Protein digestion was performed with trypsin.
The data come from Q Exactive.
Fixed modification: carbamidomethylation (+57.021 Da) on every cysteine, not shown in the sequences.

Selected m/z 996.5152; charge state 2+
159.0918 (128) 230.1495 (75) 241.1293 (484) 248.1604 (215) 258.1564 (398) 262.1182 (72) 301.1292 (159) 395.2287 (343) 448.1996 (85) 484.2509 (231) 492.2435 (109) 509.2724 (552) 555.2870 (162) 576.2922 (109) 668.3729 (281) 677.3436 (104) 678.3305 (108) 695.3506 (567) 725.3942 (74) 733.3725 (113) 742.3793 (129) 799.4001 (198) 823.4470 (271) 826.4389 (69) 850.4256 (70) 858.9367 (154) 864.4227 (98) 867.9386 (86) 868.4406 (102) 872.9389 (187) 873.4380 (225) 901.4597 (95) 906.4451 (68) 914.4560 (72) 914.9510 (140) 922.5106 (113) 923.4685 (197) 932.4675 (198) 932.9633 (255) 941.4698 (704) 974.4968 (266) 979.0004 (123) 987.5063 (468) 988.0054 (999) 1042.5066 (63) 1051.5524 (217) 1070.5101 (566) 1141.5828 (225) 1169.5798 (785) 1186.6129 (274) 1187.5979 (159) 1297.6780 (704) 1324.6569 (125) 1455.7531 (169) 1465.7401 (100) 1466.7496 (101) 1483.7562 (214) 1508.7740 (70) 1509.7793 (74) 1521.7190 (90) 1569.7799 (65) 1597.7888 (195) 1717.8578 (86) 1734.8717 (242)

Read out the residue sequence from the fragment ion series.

The 2+ precursor ion, m/z 996.5152, has neutral mass 1991.016 Da.

y series, C-terminal residue first, counted from water plus a proton (19.018):
y2 248.1604: +229.1426 = a gap (could be K + T, in either order)
y3 395.2287: +147.0683 = F
y4 509.2724: +114.0437 = N
y5 695.3506: +186.0782 = W
y6 823.4470: +128.0964 = K
y7 922.5106: +99.0636 = V
y8 1051.5524: +129.0418 = E
y 1324.6569: +273.1045 = a gap (could be C(+57.02) + L/I, or S + W, in either order)
y 1508.7740: +184.1171 = a gap (could be A + L/I, in either order)
y 1734.8717: +226.0977 = a gap (could be E + P, in either order)
Interval from the last y ion to the full peptide (MH+): 257.15 = a gap (could be E + K, or R + T, in either order)

b ladder from the N-terminus, baseline proton = 1.007:
b2 258.1564: +257.1491 = a gap (could be E + K, or R + T, in either order)
b4 484.2509: +226.0945 = a gap (could be E + P, in either order)
b5 555.2870: +71.0361 = A
b6 668.3729: +113.0859 = L/I
b7 725.3942: +57.0213 = G
b8 826.4389: +101.0447 = T
b9 941.4698: +115.0309 = D
b10 1070.5101: +129.0403 = E
b11 1169.5798: +99.0697 = V
b12 1297.6780: +128.0982 = K
b13 1483.7562: +186.0782 = W
b14 1597.7888: +114.0326 = N
Subtract the last b ion from the whole peptide (MH+, less water): 376.22 = an open gap

These singly charged ions give only part of the sequence: <gap 257.1491><gap 226.0945>ALGTDEVKWNF<gap 229.1426>. Any L could be I.

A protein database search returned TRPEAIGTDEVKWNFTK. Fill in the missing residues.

TR accounts for the 257.1491 gap (calc. 257.149).
PE accounts for the 226.0945 gap (calc. 226.095).
TK accounts for the 229.1426 gap (calc. 229.143).
Calculated mass 1991.011 Da; observed 1991.016 Da.

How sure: very high, 99%
Annotation:
ion	m/z
immonium W	159.0918
y2-H2O	230.1495
b2-NH3	241.1293
y2	248.1604
b2	258.1564
NF internal	262.1182
WN internal	301.1292
y3	395.2287
WNF internal	448.1996
b4	484.2509
y4-NH3	492.2435
y4	509.2724
b5	555.2870
b11-H2O^2	576.2922
b6	668.3729
y5-H2O	677.3436
y5-NH3	678.3305
y5	695.3506
b7	725.3942
b13-H2O^2	733.3725
b13^2	742.3793
b14^2	799.4001
y6	823.4470
b8	826.4389
y15-H2O^2	858.9367
b15-NH3^2	864.4227
y15^2	867.9386
y15^2+i	868.4406
b15^2	872.9389
b15^2+i	873.4380
b16-H2O^2	914.4560
b16-NH3^2	914.9510
y7	922.5106
b16^2	923.4685
b9	941.4698
prec-H2O^2	987.5063
prec-NH3^2	988.0054
y8	1051.5524
b10	1070.5101
a11	1141.5828
b11	1169.5798
b12	1297.6780
y11	1324.6569
a13	1455.7531
b13-H2O	1465.7401
b13-H2O+i	1466.7496
b13	1483.7562
y13	1508.7740
y13+i	1509.7793
b14	1597.7888
y15-NH3	1717.8578
y15	1734.8717